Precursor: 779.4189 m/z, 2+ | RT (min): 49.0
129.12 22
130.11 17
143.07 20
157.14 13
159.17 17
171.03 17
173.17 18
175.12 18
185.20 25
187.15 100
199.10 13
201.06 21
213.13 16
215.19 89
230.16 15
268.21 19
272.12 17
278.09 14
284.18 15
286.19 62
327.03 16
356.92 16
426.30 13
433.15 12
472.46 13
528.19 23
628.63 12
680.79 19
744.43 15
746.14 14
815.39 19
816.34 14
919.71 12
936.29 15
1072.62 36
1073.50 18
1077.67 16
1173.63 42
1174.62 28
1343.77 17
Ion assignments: [(278.09, "y2"), (528.19, "y4"), (744.43, "y6"), (815.39, "y7"), (1072.62, "y10"), (1173.63, "y11"), (1343.77, "y13"), (215.19, "b2"), (286.19, "b3"), (129.12, "y1-H2O"), (268.21, "b3-H2O"), (187.15, "a2"), (1073.50, "y10 M+1"), (1174.62, "y11 M+1")]
What it could be:
* TIAVTGSIATDHLMK (prob. 99%)
Elemental formula: C67H116N18O22S
Monoisotopic mass: 1556.8232 Da
Mass error: +0.0 ppm
Share of listed intensity explained: 55%
Bond coverage: 8 of 14
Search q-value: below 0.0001
Residues the ladder does not order: T1-I2, G6-I8, T10-D11, H12-L13, M14-K15

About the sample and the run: The sample was obtained from Mycolicibacterium smegmatis. Recorded for this sample: material: whole cells; medium: Middlebrook 7H9; time: mid-exponential phase (OD600 0.8); genotype: nagA deletion mutant. Proteolytic enzyme: trypsin. The data come from Orbitrap Fusion. Fragment m/z values are accurate only to about 0.5.